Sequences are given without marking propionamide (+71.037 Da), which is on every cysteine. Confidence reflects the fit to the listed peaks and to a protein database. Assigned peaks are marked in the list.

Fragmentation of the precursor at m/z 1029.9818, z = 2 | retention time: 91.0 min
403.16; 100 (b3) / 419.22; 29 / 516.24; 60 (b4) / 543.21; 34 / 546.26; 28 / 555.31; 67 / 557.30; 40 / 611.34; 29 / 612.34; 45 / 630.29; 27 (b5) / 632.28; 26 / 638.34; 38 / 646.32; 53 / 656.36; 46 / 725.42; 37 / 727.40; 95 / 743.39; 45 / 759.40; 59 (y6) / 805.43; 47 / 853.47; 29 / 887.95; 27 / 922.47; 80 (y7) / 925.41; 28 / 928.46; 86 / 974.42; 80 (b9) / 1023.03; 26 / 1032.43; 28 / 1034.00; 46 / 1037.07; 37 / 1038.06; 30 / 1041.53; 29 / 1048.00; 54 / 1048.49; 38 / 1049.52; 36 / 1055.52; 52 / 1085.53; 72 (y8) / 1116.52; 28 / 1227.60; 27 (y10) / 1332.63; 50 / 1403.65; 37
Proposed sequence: [Glu->pyro-Glu]-EYQLNDSAAYYLNDLER
Confidence in the match: favoured
Alternatives: none

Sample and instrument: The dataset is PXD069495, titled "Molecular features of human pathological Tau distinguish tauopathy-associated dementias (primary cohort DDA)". The sample analysed here came from Homo sapiens. Conditions of this sample: material: cerebral cortex; clinical group: chronic traumatic encephalopathy; extract: sarkosyl-insoluble fraction. Proteins were cut into peptides with trypsin. Which instrument? timsTOF Pro.